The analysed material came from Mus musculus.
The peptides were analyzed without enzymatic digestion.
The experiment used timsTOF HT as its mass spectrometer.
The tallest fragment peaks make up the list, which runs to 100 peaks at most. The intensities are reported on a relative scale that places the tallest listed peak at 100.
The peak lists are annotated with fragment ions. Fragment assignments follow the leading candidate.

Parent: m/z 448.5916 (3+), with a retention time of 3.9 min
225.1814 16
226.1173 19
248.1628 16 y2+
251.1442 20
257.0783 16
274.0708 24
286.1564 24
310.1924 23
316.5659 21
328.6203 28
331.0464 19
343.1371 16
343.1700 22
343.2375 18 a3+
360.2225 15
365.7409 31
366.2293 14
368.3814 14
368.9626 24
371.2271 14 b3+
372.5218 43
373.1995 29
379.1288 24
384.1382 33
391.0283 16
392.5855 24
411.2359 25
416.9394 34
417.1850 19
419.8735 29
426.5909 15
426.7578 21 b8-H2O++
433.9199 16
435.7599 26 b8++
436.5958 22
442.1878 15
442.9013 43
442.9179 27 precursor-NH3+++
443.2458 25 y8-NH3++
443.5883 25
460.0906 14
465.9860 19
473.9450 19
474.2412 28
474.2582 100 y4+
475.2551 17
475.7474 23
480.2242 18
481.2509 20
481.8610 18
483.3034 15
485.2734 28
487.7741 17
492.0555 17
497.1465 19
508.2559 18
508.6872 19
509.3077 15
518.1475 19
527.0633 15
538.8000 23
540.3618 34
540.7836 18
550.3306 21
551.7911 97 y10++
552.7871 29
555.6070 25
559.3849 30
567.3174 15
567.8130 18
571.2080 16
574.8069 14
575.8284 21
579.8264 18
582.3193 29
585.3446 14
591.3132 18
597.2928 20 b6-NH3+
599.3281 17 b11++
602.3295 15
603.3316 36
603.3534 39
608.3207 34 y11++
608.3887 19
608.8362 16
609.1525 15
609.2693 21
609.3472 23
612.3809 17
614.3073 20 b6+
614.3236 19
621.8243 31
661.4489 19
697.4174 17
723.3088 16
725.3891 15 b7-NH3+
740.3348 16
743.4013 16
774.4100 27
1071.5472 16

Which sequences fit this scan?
{"KLEAGDKKPETK": "95%"}

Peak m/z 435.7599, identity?
What appears at m/z 435.7599 is b8++, namely the first 8 residues (KLEAGDKK), charge 2+.

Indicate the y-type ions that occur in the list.
y2, y4, y10 and y11.